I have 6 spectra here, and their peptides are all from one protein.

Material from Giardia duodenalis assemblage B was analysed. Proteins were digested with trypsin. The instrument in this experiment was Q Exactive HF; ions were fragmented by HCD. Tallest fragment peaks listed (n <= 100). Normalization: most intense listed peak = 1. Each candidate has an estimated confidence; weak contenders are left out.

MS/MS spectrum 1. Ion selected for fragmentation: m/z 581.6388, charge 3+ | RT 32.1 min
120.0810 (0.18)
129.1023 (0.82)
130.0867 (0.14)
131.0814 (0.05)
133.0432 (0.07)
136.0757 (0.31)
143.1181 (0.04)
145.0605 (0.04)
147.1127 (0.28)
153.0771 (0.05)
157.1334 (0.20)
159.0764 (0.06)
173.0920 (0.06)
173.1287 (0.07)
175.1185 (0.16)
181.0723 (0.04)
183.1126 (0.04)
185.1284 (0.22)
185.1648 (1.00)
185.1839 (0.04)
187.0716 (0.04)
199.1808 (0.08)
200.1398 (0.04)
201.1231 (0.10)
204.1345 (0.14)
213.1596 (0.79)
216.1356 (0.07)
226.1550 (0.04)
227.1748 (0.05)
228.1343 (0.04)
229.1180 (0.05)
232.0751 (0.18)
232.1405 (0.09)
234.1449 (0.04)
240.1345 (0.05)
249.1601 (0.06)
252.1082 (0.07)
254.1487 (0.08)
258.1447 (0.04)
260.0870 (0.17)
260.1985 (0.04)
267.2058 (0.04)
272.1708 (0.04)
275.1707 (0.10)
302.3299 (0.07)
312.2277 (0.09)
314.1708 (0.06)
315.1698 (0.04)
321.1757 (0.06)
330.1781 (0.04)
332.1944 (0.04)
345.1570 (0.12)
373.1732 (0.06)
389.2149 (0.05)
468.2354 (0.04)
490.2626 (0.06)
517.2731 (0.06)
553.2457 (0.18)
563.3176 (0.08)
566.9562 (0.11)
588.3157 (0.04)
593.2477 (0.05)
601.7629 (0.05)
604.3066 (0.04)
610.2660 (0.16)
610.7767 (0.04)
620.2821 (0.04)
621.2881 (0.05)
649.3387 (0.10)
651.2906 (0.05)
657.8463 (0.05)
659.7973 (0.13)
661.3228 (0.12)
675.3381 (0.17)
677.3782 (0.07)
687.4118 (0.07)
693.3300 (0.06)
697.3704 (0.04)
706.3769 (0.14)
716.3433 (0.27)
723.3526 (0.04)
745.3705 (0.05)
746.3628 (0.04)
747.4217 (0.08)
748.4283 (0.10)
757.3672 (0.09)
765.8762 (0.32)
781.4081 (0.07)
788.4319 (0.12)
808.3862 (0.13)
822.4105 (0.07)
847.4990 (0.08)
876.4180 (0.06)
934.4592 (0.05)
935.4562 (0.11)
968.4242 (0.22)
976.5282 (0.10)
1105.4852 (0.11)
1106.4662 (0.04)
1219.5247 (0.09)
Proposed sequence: VLVLVNHC[Carbamidomethyl]FGNTGGQK
Estimated confidence: 99%
Matched peaks: [(147.11, "y_1"), (275.17, "y_2"), (332.19, "y_3"), (389.21, "y_4"), (490.26, "y_5"), (604.31, "y_6"), (661.32, "y_7"), (808.39, "y_8"), (968.42, "y_9"), (1105.49, "y_10"), (553.25, "y_10^2"), (1219.52, "y_11"), (610.27, "y_11^2"), (659.80, "y_12^2"), (716.34, "y_13^2"), (765.88, "y_14^2"), (213.16, "b_2"), (312.23, "b_3"), (129.10, "y_1-H2O"), (130.09, "y_1-NH3"), (258.14, "y_2-NH3"), (315.17, "y_3-NH3"), (651.29, "y_12-NH3^2"), (757.37, "y_14-NH3^2"), (185.16, "a_2"), (131.08, "internal TG-CO"), (159.08, "internal TG"), (252.11, "internal NH"), (120.08, "imm. F"), (133.04, "imm. C(cam)")]
Probable co-eluting peptide: SGDILSAGLDGR [z=2] - b_2 145.06, y_1 175.12, y_2 232.14, b_3 260.09, b_4 373.17, y_5 517.27, y_7 675.34

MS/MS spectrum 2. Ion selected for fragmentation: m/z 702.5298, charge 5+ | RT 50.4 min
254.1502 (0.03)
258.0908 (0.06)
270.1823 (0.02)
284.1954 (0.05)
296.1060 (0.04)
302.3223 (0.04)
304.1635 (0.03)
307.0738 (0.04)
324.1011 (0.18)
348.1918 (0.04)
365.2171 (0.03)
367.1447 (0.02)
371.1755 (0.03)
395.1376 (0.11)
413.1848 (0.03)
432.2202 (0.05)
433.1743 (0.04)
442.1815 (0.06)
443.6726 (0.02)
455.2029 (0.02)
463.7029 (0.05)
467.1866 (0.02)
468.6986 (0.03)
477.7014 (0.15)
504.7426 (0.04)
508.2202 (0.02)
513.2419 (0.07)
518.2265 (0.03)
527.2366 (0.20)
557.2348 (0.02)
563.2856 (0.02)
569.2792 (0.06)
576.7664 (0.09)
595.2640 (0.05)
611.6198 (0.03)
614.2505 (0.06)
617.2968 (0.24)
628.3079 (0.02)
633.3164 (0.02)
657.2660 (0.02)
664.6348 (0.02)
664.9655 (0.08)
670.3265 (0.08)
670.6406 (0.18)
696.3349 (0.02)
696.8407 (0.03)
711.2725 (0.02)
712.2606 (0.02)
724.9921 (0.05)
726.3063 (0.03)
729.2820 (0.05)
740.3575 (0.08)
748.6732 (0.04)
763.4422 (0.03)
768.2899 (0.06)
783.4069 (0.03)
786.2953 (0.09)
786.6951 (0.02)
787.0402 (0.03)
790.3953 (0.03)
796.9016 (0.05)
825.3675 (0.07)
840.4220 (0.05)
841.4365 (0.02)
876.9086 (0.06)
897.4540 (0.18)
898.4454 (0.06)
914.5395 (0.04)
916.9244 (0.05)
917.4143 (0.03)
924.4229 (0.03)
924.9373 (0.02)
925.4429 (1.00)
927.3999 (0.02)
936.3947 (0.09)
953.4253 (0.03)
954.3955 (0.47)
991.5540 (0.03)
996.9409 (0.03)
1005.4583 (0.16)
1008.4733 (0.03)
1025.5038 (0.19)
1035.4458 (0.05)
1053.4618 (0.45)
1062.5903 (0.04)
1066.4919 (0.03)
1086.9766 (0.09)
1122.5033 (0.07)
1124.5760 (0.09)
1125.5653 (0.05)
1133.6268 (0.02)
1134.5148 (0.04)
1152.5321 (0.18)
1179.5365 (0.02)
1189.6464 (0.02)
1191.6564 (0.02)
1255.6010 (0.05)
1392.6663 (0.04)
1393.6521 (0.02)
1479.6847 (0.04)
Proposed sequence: EAEHFDGPAVVLAYC[Carbamidomethyl]PC[Carbamidomethyl]ISHMVQGGLTHQER
Estimated confidence: 99%
Matched peaks: [(304.16, "y_2"), (432.22, "y_3"), (569.28, "y_4"), (670.33, "y_5"), (783.41, "y_6"), (840.42, "y_7"), (897.45, "y_8"), (1025.50, "y_9"), (1124.58, "y_10"), (1255.60, "y_11"), (628.31, "y_11^2"), (1392.67, "y_12"), (696.84, "y_12^2"), (1479.68, "y_13"), (740.36, "y_13^2"), (796.90, "y_14^2"), (876.91, "y_15^2"), (925.44, "y_16^2"), (617.30, "y_16^3"), (1005.46, "y_17^2"), (670.64, "y_17^3"), (1086.98, "y_18^2"), (724.99, "y_18^3"), (1122.50, "y_19^2"), (748.67, "y_19^3"), (467.19, "b_4"), (614.25, "b_5"), (729.28, "b_6"), (786.30, "b_7"), (442.18, "b_8^2"), (954.40, "b_9"), (477.70, "b_9^2"), (1053.46, "b_10"), (527.24, "b_10^2"), (1152.53, "b_11"), (576.77, "b_11^2"), (633.32, "b_12^2"), (1008.47, "y_9-NH3"), (504.74, "y_9-NH3^2"), (916.92, "y_16-NH3^2"), (996.94, "y_17-NH3^2"), (711.27, "b_6-H2O"), (768.29, "b_7-H2O"), (433.17, "b_8-H2O^2"), (936.39, "b_9-H2O"), (468.70, "b_9-H2O^2"), (1035.45, "b_10-H2O"), (518.23, "b_10-H2O^2"), (1134.51, "b_11-H2O"), (258.09, "internal C[Carbamidomethyl]P"), (270.18, "internal AVV"), (284.20, "internal VLA"), (296.11, "internal YC[Carbamidomethyl]-CO"), (324.10, "internal YC[Carbamidomethyl]"), (348.19, "internal LAY"), (371.18, "internal PC[Carbamidomethyl]I"), (395.14, "internal AYC[Carbamidomethyl]"), (455.20, "internal SHMV"), (508.22, "internal LAYC[Carbamidomethyl]"), (595.26, "internal PC[Carbamidomethyl]ISH"), (726.31, "internal PC[Carbamidomethyl]ISHM")]

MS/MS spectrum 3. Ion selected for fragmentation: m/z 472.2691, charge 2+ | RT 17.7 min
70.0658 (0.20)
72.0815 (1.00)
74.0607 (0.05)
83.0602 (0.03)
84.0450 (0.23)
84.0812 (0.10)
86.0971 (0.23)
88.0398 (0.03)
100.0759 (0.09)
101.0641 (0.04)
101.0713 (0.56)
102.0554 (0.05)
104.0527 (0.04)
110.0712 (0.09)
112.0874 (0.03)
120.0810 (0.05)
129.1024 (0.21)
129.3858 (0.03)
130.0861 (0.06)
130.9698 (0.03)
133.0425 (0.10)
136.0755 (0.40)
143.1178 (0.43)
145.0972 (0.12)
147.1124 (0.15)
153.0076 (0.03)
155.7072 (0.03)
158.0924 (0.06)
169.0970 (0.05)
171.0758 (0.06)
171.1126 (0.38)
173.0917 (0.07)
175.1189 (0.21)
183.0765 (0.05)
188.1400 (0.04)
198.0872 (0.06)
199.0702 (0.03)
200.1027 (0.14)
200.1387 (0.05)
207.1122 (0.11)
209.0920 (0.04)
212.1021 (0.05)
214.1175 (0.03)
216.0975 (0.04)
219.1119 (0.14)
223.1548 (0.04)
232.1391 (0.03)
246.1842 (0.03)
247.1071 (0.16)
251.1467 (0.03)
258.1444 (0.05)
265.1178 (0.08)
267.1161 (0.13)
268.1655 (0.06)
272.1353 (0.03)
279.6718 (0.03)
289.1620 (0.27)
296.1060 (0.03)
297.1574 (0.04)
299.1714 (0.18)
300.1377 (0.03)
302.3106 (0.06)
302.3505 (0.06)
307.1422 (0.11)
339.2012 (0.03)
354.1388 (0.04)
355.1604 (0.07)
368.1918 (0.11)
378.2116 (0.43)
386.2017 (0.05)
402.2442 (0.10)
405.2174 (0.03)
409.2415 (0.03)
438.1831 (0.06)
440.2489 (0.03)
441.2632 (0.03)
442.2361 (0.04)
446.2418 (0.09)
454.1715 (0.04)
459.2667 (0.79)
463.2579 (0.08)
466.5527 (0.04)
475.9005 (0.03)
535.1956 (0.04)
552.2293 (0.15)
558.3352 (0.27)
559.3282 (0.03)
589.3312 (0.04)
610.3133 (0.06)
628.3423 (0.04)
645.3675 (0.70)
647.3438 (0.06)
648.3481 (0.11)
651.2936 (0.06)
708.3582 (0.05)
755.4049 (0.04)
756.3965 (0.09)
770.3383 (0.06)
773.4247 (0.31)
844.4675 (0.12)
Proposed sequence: VAQSVGLGGR
Estimated confidence: 99%
Matched peaks: [(175.12, "y_1"), (232.14, "y_2"), (289.16, "y_3"), (402.24, "y_4"), (459.27, "y_5"), (558.34, "y_6"), (279.67, "y_6^2"), (645.37, "y_7"), (773.42, "y_8"), (844.47, "y_9"), (171.11, "b_2"), (299.17, "b_3"), (386.20, "b_4"), (158.09, "y_1-NH3"), (272.14, "y_3-NH3"), (442.24, "y_5-NH3"), (628.34, "y_7-NH3"), (756.40, "y_8-NH3"), (378.21, "y_8-H2O^2"), (368.19, "b_4-H2O"), (143.12, "a_2"), (198.09, "internal QS-H2O"), (200.10, "internal AQ"), (216.10, "internal QS"), (72.08, "imm. V"), (84.05, "imm. Q-NH3"), (86.10, "imm. L/I"), (101.07, "imm. Q"), (112.09, "imm. R-NH3")]

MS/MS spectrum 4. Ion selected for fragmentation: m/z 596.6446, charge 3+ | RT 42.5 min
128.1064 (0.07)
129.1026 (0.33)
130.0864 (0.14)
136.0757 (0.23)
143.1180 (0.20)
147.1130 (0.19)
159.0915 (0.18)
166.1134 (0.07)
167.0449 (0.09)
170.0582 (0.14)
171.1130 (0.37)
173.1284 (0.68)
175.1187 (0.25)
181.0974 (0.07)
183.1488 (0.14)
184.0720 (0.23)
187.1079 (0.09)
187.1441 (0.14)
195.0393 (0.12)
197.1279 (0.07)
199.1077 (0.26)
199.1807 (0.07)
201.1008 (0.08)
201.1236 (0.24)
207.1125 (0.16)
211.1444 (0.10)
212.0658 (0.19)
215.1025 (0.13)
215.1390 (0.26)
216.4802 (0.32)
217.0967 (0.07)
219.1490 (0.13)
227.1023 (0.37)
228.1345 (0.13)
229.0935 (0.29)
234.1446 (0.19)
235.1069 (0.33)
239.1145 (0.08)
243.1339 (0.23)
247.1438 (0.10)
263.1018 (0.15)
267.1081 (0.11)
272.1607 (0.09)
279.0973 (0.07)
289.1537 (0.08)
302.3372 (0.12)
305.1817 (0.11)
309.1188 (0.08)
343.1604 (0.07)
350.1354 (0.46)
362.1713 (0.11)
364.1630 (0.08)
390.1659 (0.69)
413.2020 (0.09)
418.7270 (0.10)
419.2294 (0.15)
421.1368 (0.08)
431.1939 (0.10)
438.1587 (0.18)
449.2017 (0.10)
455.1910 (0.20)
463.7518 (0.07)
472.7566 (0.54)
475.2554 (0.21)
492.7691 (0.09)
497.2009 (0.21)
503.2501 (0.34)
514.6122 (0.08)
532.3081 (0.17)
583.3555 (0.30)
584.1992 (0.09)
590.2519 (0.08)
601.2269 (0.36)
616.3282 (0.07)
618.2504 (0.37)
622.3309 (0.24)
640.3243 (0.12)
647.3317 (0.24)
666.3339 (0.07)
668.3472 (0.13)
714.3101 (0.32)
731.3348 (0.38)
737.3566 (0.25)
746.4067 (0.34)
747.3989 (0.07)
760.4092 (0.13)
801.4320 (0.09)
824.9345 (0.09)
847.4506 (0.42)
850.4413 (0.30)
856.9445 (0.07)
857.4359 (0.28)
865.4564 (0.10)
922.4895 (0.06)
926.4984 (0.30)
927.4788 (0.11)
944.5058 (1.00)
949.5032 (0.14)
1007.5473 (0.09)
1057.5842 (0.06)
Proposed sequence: NNPEYIIPTVDNLASK
Estimated confidence: 99%
Matched peaks: [(147.11, "y_1"), (234.14, "y_2"), (305.18, "y_3"), (532.31, "y_5"), (647.33, "y_6"), (746.41, "y_7"), (847.45, "y_8"), (944.51, "y_9"), (472.76, "y_9^2"), (1057.58, "y_10"), (229.09, "b_2"), (455.19, "b_4"), (618.25, "b_5"), (731.33, "b_6"), (129.10, "y_1-H2O"), (130.09, "y_1-NH3"), (201.12, "y_4-NH3^2"), (926.50, "y_9-H2O"), (927.48, "y_9-NH3"), (463.75, "y_9-H2O^2"), (212.07, "b_2-NH3"), (309.12, "b_3-NH3"), (438.16, "b_4-NH3"), (601.23, "b_5-NH3"), (714.31, "b_6-NH3"), (201.10, "a_2"), (590.25, "a_5"), (272.16, "internal LAS"), (343.16, "internal DNL"), (390.17, "internal PEY"), (413.20, "internal PTVD"), (503.25, "internal PEYI"), (136.08, "imm. Y")]

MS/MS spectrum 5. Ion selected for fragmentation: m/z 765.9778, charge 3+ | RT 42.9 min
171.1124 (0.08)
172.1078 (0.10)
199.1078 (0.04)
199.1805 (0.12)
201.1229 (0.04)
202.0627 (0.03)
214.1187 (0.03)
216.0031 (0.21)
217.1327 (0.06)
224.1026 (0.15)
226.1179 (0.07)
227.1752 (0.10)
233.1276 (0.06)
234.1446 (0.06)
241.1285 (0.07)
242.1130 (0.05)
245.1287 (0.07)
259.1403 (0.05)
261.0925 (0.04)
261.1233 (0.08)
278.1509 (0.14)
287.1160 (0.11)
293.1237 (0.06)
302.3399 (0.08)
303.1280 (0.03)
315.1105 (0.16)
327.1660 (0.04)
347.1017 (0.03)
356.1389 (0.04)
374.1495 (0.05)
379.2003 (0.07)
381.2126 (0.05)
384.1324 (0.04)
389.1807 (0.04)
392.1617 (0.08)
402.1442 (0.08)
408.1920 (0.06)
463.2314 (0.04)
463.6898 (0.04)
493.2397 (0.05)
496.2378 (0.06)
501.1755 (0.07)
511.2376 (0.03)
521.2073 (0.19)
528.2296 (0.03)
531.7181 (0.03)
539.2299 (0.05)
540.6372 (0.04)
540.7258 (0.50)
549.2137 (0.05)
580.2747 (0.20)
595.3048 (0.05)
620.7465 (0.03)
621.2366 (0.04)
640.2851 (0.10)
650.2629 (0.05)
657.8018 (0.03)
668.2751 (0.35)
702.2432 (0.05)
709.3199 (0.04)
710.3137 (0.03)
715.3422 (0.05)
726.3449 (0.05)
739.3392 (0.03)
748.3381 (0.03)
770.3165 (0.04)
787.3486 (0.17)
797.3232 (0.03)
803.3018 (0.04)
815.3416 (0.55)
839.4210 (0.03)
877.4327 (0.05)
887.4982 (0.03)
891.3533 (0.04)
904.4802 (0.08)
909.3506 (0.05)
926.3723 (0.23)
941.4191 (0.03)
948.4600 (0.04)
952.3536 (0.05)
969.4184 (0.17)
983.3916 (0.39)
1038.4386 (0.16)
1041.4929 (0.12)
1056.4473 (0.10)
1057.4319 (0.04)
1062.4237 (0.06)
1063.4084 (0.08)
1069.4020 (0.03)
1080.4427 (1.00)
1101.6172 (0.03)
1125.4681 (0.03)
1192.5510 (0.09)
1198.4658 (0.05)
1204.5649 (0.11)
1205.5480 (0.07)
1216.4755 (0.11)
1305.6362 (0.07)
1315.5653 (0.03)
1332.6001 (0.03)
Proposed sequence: FPYMEFPGSC[Carbamidomethyl]PGC[Carbamidomethyl]GESNTMK
Estimated confidence: 98%
Matched peaks: [(278.15, "y_2"), (379.20, "y_3"), (493.24, "y_4"), (580.27, "y_5"), (709.32, "y_6"), (926.37, "y_8"), (463.69, "y_8^2"), (983.39, "y_9"), (1080.44, "y_10"), (540.73, "y_10^2"), (620.75, "y_11^2"), (245.13, "b_2"), (408.19, "b_3"), (539.23, "b_4"), (668.28, "b_5"), (815.34, "b_6"), (969.42, "b_8"), (1056.45, "b_9"), (1216.48, "b_10"), (261.12, "y_2-NH3"), (909.35, "y_8-NH3"), (1062.42, "y_10-H2O"), (1063.41, "y_10-NH3"), (531.72, "y_10-H2O^2"), (650.26, "b_5-H2O"), (797.32, "b_6-H2O"), (1038.44, "b_9-H2O"), (1198.47, "b_10-H2O"), (217.13, "a_2"), (511.24, "a_4"), (787.35, "a_6"), (941.42, "a_8"), (224.10, "internal PGS-H2O"), (242.11, "internal PGS"), (261.09, "internal ME"), (303.13, "internal SNT"), (315.11, "internal C[Carbamidomethyl]PG"), (347.10, "internal C[Carbamidomethyl]GE"), (389.18, "internal FPGS"), (392.16, "internal PYM"), (402.14, "internal PGSC[Carbamidomethyl]"), (501.18, "internal PGC[Carbamidomethyl]GE"), (521.21, "internal PYME")]

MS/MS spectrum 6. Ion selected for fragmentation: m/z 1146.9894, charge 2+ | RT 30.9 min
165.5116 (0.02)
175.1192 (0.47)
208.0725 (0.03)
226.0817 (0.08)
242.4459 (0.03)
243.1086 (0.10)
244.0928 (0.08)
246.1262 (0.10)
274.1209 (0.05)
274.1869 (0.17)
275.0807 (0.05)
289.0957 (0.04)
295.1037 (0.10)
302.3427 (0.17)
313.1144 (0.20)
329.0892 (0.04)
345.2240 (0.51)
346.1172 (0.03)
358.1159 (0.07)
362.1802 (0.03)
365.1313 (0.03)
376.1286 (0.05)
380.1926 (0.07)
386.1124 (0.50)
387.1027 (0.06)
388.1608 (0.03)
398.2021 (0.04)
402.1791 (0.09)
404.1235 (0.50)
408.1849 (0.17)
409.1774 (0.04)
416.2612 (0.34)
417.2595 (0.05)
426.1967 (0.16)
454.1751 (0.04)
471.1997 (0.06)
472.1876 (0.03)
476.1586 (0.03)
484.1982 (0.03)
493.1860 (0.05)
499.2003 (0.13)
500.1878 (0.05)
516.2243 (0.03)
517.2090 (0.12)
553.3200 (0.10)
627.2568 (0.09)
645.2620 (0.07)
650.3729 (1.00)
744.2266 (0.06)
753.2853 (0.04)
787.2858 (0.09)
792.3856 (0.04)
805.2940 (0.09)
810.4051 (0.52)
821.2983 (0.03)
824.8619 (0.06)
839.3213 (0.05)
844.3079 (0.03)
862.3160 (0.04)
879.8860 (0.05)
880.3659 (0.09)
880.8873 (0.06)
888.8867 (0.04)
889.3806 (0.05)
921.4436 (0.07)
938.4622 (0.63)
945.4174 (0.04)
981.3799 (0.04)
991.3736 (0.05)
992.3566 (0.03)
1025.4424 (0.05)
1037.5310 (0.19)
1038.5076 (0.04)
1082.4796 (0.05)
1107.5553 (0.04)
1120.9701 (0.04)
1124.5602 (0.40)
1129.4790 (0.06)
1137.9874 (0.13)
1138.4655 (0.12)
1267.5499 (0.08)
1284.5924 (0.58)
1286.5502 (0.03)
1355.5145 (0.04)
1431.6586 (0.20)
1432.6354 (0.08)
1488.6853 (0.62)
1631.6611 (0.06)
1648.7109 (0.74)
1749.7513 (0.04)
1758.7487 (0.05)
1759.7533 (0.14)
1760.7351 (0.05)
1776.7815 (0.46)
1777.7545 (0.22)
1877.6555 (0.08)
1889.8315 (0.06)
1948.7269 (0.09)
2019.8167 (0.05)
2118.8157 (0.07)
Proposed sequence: ENC[Carbamidomethyl]IQC[Carbamidomethyl]GFC[Carbamidomethyl]SVQC[Carbamidomethyl]PHAAVR
Estimated confidence: 99%
Matched peaks: [(175.12, "y_1"), (274.19, "y_2"), (345.22, "y_3"), (416.26, "y_4"), (553.32, "y_5"), (650.37, "y_6"), (810.41, "y_7"), (938.46, "y_8"), (1037.53, "y_9"), (1124.56, "y_10"), (1284.59, "y_11"), (1431.66, "y_12"), (1488.69, "y_13"), (1648.71, "y_14"), (824.86, "y_14^2"), (1776.78, "y_15"), (888.89, "y_15^2"), (1025.44, "y_17^2"), (1082.48, "y_18^2"), (244.09, "b_2"), (404.12, "b_3"), (517.21, "b_4"), (645.26, "b_5"), (805.29, "b_6"), (862.32, "b_7"), (1355.51, "b_11"), (921.44, "y_8-NH3"), (1758.75, "y_15-H2O"), (1759.75, "y_15-NH3"), (879.89, "y_15-H2O^2"), (880.37, "y_15-NH3^2"), (226.08, "b_2-H2O"), (386.11, "b_3-H2O"), (499.20, "b_4-H2O"), (627.26, "b_5-H2O"), (787.29, "b_6-H2O"), (844.31, "b_7-H2O"), (991.37, "b_8-H2O"), (992.36, "b_8-NH3"), (376.13, "a_3"), (1137.99, "parent-H2O^2"), (1138.47, "parent-NH3^2"), (246.13, "internal C[Carbamidomethyl]I-CO"), (274.12, "internal C[Carbamidomethyl]I"), (275.08, "internal NC[Carbamidomethyl]"), (289.10, "internal QC[Carbamidomethyl]"), (346.12, "internal QC[Carbamidomethyl]G"), (402.18, "internal C[Carbamidomethyl]IQ"), (493.19, "internal QC[Carbamidomethyl]GF"), (516.22, "internal NC[Carbamidomethyl]IQ"), (889.38, "y_15^2 iso1")]

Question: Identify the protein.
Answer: pyruvate dehydrogenase (NADP(+)) (QR46_1528, A0A132NWP1).

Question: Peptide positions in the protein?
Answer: VAQSVGLGGR (572-581), ENCIQCGFCSVQCPHAAVR (722-740), FPYMEFPGSCPGCGESNTMK (848-867), NNPEYIIPTVDNLASK (991-1006), VLVLVNHCFGNTGGQK (1061-1076), EAEHFDGPAVVLAYCPCISHMVQGGLTHQER (1131-1161).

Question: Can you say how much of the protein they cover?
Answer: They account for 112 of the protein's 1253 residues (9%).